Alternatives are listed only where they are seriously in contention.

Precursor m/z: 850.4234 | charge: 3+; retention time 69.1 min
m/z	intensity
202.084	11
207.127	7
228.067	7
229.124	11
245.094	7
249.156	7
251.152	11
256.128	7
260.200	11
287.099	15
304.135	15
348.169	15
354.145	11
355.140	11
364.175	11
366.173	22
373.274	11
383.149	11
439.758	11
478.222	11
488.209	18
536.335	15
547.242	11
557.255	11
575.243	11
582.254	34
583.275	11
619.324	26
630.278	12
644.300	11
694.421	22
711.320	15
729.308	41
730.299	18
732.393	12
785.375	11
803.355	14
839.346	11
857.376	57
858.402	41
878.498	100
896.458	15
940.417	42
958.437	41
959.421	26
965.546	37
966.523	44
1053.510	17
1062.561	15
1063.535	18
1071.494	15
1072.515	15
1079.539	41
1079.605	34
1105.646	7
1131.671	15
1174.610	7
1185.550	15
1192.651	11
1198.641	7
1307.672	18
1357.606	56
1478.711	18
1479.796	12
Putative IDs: {"DIHTDFQTLNGDINSPSASYILK": "99%"}
PTMs: none | Chemical formula: C112H173N29O39 | Calculated monoisotopic mass: 2548.2445 Da | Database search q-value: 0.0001 | Measured neutral mass: 2548.248 Da
Assignments:
256.128  internal-PSA
260.200  y2+
287.099  internal-NGD
348.169  b3-H2O+
366.173  b3+
373.274  y3+
439.758  y8++
536.335  y4+
582.254  b5+
694.421  y6+
711.320  b6-H2O+
729.308  b6+
857.376  b7+
878.498  y8+
940.417  b8-H2O+
958.437  b8+
965.546  y9+
1053.510  b9-H2O+
1062.561  y10-NH3+
1071.494  b9+
1185.550  b10+
1192.651  y11+
1307.672  y12+
1357.606  b12+

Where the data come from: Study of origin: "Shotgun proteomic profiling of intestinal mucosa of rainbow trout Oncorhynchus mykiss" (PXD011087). Sampled organism(s): Oncorhynchus mykiss. Conditions of this sample: material: posterior intestinal mucosa; treatment: mock exposure (sterile tryptic soya broth); time: 3 days post exposure; extract: FASP tryptic digest. The digestion used trypsin. What were the spectra measured on? TripleTOF 5600.